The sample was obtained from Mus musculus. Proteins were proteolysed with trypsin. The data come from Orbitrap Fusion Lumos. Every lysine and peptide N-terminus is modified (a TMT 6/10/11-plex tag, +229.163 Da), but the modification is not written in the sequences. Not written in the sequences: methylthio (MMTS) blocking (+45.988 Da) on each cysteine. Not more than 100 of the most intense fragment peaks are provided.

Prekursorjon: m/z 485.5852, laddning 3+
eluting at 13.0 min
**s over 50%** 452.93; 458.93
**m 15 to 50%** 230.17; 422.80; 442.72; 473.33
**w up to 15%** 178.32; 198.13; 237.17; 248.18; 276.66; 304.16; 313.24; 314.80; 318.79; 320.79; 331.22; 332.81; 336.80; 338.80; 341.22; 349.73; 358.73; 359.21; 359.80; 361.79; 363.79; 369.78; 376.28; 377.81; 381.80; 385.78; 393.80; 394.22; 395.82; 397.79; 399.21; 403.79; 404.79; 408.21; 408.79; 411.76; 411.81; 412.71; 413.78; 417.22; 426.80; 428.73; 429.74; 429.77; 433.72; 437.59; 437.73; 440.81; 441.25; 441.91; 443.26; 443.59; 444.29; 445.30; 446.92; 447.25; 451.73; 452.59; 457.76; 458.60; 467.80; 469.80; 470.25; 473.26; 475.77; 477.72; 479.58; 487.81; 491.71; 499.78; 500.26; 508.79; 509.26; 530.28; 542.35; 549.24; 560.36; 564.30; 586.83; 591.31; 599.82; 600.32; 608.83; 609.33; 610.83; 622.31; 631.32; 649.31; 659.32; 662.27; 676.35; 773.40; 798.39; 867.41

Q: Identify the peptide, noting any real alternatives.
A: ENGERS(ph)PK
P(correct): 99%

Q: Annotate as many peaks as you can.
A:
* 230.17 = whole tag
* 237.17 = y2^2
* 331.22 = a1
* 349.73 = y4-98^2
* 359.21 = b1
* 376.28 = y1
* 399.21 = b5-18^2
* 408.21 = b5^2
* 442.72 = b6-98^2
* 452.93 = precursor-98^3
* 473.26 = b2
* 473.33 = y2
* 479.58 = precursor-18^3
* 491.71 = b6^2
* 499.78 = y7-98^2
* 530.28 = b3
* 542.35 = y3-98
* 622.31 = y3-18
* 631.32 = a4
* 659.32 = b4
* 798.39 = b5-17

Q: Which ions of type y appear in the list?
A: y1 and y2.

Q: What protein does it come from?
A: CRK SH3-binding GNRP (Rapgef1, Q3UHC1), residues 791 to 798.

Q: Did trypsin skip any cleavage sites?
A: The sequence shows 1: after R5.